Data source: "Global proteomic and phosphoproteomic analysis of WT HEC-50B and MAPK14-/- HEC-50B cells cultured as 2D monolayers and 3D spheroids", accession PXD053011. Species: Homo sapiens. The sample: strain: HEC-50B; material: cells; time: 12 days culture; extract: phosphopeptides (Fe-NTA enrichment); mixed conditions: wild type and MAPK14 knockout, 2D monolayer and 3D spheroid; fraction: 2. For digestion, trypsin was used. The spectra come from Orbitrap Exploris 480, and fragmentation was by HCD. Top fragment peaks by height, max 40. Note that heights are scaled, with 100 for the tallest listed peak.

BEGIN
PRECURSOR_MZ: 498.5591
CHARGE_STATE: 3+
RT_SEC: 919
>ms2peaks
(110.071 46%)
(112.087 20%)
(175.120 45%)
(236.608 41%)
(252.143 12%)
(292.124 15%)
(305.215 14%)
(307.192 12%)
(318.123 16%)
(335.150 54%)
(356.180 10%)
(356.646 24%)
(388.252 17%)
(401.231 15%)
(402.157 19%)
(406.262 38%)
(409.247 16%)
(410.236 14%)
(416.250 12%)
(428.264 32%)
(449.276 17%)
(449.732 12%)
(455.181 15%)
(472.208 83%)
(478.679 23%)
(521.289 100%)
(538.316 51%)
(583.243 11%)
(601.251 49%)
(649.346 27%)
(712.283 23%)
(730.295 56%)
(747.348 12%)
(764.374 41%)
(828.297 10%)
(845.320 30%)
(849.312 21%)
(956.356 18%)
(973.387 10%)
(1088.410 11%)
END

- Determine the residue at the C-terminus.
  R = arginine.

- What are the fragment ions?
  175.12: y1 +R, 335.15: y2 +C[+57.0215], 472.21: y3 +H, 236.61: y3^2, 601.25: y4 +E, 730.30: y5 +E, 845.32: y6 +D, 973.39: y7 +Q, 1088.41: y8 +D, 406.26: b1 +[+304.2071]-T, 521.29: b2 +D, 649.35: b3 +Q, 764.37: b4 +D, 318.12: y2-NH3, 455.18: y3-NH3, 583.24: y4-H2O, 292.12: y4-H2O^2, 712.28: y5-H2O, 356.65: y5-H2O^2, 828.30: y6-NH3, 956.36: y7-NH3, 478.68: y7-NH3^2, 747.35: b4-NH3, 110.07: imm(H), 112.09: imm(R-NH3), 305.22: tag ion

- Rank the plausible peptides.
  #1 [+304.2071]-TDQDEEHC[+57.0215]R: very high

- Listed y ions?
  y1, y2, y3, y4, y5, y6, y7 and y8.